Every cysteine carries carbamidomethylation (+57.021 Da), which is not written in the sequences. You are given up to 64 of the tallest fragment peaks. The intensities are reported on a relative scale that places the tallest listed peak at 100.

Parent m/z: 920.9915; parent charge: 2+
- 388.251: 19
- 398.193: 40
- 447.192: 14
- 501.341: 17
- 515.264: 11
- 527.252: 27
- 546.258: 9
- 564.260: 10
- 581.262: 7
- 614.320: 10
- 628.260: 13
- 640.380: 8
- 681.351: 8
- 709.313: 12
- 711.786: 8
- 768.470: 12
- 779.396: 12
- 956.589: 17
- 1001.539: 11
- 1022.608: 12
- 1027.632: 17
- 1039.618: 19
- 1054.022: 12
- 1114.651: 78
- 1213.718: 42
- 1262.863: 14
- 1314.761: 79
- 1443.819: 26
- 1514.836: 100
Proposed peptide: YYAETVSALNEVLAKLG
Conf.: 99%
Mods: none
Elemental formula: C84H133N19O27
Error: +3.6 ppm
Intensity explained: 63%
Precursor neutral mass: 1839.968 Da
Peak assignments: [(388.251, "y4"), (501.341, "y5"), (628.260, "b5"), (709.313, "b6-H2O"), (956.589, "y9"), (1027.632, "y10"), (1114.651, "y11"), (1213.718, "y12"), (1314.761, "y13"), (1443.819, "y14"), (1514.836, "y15")]

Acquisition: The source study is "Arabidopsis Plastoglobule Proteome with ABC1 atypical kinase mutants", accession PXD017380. The specimen is from Arabidopsis thaliana. Sample conditions: strain: Col-0; time: 2.5 weeks growth; medium: soil, 16 hour photoperiod. The digestion used trypsin. MS instrument: Q Exactive.